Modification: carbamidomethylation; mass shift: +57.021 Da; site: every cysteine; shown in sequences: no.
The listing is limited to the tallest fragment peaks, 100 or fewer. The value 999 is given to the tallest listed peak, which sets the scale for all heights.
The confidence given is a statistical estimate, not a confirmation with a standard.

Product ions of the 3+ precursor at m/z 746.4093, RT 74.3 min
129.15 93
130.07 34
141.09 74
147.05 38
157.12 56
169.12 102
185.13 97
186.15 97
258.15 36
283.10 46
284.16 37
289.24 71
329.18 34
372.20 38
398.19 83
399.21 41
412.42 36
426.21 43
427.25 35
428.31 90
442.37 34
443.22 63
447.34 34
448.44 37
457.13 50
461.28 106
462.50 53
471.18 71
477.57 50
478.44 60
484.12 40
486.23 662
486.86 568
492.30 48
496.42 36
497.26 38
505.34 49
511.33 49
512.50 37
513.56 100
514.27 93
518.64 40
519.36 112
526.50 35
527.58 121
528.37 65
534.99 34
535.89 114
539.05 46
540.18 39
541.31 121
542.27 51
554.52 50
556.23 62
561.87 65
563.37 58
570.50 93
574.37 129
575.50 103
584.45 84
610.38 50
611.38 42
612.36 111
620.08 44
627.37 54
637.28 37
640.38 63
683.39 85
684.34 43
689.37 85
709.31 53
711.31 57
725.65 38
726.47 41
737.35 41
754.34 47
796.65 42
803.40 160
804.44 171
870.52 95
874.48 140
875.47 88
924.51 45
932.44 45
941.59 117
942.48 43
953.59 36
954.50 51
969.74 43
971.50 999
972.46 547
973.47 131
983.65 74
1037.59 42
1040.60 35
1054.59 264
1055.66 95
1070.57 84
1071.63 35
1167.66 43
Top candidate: GKEILANSGLAIVPANDLGDAAK
Posterior probability: 99%
Alternatives: none in contention
Mods: none
Mass error: -0.1 ppm
Explained intensity: 53%
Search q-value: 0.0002
Observed mass: 2236.206 Da
Residues whose order the peaks leave open: G1-K2, E3-I4, S8-G9, G19-D20
Peak identities:
mz,ion
147.05,y(1)
289.24,y(3)
461.28,y(5)
574.37,y(6)
689.37,y(7)
803.40,y(8)
874.48,y(9)
971.50,y(10)
486.23,y(10)²⁺
1070.57,y(11)
535.89,y(11)²⁺
186.15,b(2)
428.31,b(4)
541.31,b(5)
612.36,b(6)
726.47,b(7)
870.52,b(9)
983.65,b(10)
1054.59,b(11)
1167.66,b(12)
129.15,y(1)-H2O
443.22,y(5)-H2O
954.50,y(10)-NH3
804.44,y(17)-H2O²⁺
169.12,b(2)-NH3
584.45,b(12)²⁺ or a(6)
542.27,b(5) M+1
875.47,y(9) M+1
972.46,y(10) M+1
1055.66,b(11) M+1
1071.63,y(11) M+1

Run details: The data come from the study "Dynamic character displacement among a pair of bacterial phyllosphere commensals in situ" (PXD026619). Species listed for the study: Rhizobium sp. Leaf68 and Sphingomonas sp. Leaf257. Proteins were proteolysed with trypsin. Mass spectrometer Orbitrap Fusion, fragmentation HCD. Expect fragment mass errors of up to 0.5 m/z.